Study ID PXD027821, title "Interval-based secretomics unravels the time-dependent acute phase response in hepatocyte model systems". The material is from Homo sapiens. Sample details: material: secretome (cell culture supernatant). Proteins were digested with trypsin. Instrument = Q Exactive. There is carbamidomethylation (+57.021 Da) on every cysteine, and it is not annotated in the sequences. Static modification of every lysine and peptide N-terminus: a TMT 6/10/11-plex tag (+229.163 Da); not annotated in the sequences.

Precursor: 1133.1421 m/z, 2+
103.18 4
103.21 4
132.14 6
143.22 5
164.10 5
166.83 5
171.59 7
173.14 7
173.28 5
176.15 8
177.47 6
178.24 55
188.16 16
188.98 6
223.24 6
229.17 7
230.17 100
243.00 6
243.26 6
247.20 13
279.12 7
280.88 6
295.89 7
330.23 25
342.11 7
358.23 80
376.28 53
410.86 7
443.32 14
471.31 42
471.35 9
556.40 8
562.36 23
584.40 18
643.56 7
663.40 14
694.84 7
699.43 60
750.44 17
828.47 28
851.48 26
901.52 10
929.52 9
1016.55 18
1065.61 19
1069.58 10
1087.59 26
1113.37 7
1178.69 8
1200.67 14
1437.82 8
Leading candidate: QLLDETSAITLTSTWK
Match confidence: 0.99
Theoretical neutral mass: 2264.2670 Da | Intensity explained: 72% | Protein: Transcription elongation regulator 1 (TCERG1, O14776) | Protein positions: 963-978 | Measured neutral mass: 2264.270 Da
Peak assignments:
m/z 230.17: whole tag
m/z 330.23: a1
m/z 358.23: b1
m/z 376.28: y1
m/z 443.32: a2
m/z 471.31: b2
m/z 556.40: a3
m/z 562.36: y2
m/z 584.40: b3
m/z 663.40: y3
m/z 699.43: b4
m/z 750.44: y4
m/z 828.47: b5
m/z 851.48: y5
m/z 901.52: a6
m/z 929.52: b6
m/z 1016.55: b7
m/z 1065.61: y7
m/z 1069.58: b8-H2O
m/z 1087.59: b8
m/z 1178.69: y8
m/z 1200.67: b9
m/z 1437.82: y11